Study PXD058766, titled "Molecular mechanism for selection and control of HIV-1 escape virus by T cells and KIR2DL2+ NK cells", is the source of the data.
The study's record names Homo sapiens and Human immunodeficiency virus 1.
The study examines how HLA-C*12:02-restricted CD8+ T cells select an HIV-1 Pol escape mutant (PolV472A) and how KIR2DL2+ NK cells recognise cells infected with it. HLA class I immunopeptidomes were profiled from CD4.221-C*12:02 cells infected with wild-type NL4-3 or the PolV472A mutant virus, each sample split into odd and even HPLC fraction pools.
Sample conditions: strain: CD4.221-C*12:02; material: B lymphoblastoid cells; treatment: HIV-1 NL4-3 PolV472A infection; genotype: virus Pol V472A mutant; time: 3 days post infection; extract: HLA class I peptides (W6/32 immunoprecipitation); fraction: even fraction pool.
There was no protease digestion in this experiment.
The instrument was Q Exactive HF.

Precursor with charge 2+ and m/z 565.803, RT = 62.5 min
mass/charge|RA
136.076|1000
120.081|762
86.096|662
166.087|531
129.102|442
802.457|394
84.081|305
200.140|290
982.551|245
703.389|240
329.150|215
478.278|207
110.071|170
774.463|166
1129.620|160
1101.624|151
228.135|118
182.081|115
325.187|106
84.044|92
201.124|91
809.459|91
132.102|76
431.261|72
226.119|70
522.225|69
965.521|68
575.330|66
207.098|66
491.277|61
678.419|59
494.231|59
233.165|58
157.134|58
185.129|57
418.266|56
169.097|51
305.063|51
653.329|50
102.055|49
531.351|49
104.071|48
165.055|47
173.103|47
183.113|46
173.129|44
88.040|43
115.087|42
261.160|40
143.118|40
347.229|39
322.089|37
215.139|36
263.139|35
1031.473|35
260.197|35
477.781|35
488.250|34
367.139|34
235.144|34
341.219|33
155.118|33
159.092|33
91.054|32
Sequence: NIIHPQVYF, confident, 99%
Formula: C55H79N13O13 | Protein: Intermembrane lipid transfer protein VPS13D (VPS13D, Q5THJ4) | Residues: 3016-3024 | Species: Homo sapiens | Stretches of unproven order: N1-I2
Identified fragments:
84.044  imm Q-NH3
86.096  imm L/I
110.071  imm H
120.081  imm F
136.076  imm Y
166.087  y1+
200.140  a2+
226.119  PQ internal
228.135  b2+
235.144  VY-CO internal
263.139  VY internal
325.187  PQV internal
329.150  y2+
341.219  b3+
478.278  b4+
488.250  PQVY internal
575.330  b5+
653.329  y5+
703.389  b6+
774.463  a7+
802.457  b7+
965.521  b8+